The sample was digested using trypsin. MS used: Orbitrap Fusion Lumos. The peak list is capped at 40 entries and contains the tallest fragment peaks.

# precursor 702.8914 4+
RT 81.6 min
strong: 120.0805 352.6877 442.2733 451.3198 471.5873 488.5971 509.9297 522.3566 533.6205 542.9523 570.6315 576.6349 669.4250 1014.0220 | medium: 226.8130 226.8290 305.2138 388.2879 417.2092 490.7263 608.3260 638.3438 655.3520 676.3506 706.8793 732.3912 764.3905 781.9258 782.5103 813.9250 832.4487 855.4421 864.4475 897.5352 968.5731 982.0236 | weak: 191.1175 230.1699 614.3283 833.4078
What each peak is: imm F 120.0805, whole tag 305.2138, b_3(2+) 352.6877, b_4(2+) 417.2092, b_1 442.2733, y_1 451.3198, b_6(3+) 471.5873, b_5(2+) 490.7263, b_7(3+) 509.9297, y_2 522.3566, b_8(3+) 542.9523, b_9(3+) 576.6349, b_10(3+) 614.3283, y_3 669.4250, b_12(3+) 676.3506, b_6(2+) 706.8793, b_7(2+) 764.3905, y_4 782.5103, b_8(2+) 813.9250, b_4 833.4078, b_9-18(2+) 855.4421, b_9(2+) 864.4475, y_5 897.5352, y_6 968.5731, b_12(2+) 1014.0220
Assignment: (tmtpro)-HFDEM(ox)K(tmtpro)DVTIADLFAK(tmtpro) (0.99)
Modifications: a TMTpro tag on the N-terminus, oxidation on M5, a TMTpro tag on K6 and a TMTpro tag on K16 | Molecular formula: C109[13C]21H205N23[15N]6O36S | Calculated monoisotopic mass: 2807.5349 Da | Matched intensity: 74%